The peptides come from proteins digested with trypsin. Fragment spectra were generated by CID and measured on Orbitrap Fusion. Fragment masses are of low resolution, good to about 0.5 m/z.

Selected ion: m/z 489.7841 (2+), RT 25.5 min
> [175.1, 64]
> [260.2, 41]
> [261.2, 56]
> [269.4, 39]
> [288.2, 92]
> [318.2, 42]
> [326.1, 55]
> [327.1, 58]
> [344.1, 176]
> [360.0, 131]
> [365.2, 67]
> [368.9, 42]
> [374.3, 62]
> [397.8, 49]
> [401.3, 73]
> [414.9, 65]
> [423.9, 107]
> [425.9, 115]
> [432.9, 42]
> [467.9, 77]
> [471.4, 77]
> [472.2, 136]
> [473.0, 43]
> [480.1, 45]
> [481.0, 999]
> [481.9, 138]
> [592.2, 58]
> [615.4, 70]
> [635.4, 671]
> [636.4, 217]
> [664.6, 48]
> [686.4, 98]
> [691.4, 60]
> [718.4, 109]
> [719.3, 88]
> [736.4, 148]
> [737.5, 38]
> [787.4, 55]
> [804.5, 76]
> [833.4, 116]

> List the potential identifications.
GGQTPHILR
Confidence: confident, 99%

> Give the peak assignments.
y1 175.1, y2 288.2, y3 401.3, y5 635.4, y5++ 318.2, y6 736.4, y6++ 368.9, y7++ 432.9, b4 344.1, b7 691.4, b8 804.5, y6-H2O 718.4, y7-H2O++ 423.9, b4-H2O 326.1, b4-NH3 327.1, b8-NH3 787.4, parent-H2O++ 481.0, y5 isotope 636.4, y6 isotope 737.5

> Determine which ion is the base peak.
m/z 481.0 is identified as parent-H2O++, representing the whole peptide after loss of water.

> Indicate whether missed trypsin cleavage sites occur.
None present.

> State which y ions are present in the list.
y1, y2, y3, y5, y6 and y7.